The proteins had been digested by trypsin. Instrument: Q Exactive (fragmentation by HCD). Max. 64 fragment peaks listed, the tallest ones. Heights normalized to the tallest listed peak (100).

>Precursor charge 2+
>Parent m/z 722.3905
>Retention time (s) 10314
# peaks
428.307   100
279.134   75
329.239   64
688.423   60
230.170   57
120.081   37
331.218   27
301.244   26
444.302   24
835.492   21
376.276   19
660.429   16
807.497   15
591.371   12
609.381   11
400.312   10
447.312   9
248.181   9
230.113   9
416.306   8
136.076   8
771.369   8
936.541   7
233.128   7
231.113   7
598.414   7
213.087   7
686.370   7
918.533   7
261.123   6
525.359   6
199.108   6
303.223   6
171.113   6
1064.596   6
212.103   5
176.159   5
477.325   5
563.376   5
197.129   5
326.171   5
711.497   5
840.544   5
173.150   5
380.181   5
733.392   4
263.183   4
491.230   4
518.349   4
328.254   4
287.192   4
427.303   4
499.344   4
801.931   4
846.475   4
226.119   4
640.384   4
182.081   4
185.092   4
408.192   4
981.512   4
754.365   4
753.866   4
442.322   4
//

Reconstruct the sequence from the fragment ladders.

For the precursor at m/z 722.3905 in charge state 2+, the neutral mass is 1442.766 Da.

y series, read from the C-terminus, starting from water plus a proton (19.018):
y1 182.081: +163.063 = Y
y2 279.134: +97.053 = P
y3 380.181: +101.047 = T
Remainder from the last y ion to MH+: 1063.59 = an unresolved gap

Take a proton (1.007) as the start and read the b series from the N-terminus:
b1 329.239: +328.232 = V with the terminal +229.16
b2 428.307: +99.068 = V
b3 525.359: +97.052 = P
b4 688.423: +163.064 = Y
b5 835.492: +147.069 = F
b6 936.541: +101.049 = T
b7 1064.596: +128.055 = Q
Subtract the last b ion from the whole peptide (MH+, less water): 361.17 = an unresolved gap

Result: [TMT6plex]-VVPYFTQTPY, 1442.765 Da (calculated).

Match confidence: 99%
Peak identities: 120.081 -> imm. F, 136.076 -> imm. Y, 171.113 -> int. TP-CO, 182.081 -> y1, 197.129 -> int. VP, 199.108 -> int. TP, 212.103 -> int. TQ-H2O, 230.113 -> int. TQ, 230.170 -> intact tag, 261.123 -> y2-H2O, 279.134 -> y2, 301.244 -> a1, 329.239 -> b1, 380.181 -> y3, 400.312 -> a2, 408.192 -> int. PYF, 428.307 -> b2, 525.359 -> b3, 660.429 -> a4, 688.423 -> b4, 807.497 -> a5, 835.492 -> b5, 918.533 -> b6-H2O, 936.541 -> b6, 1064.596 -> b7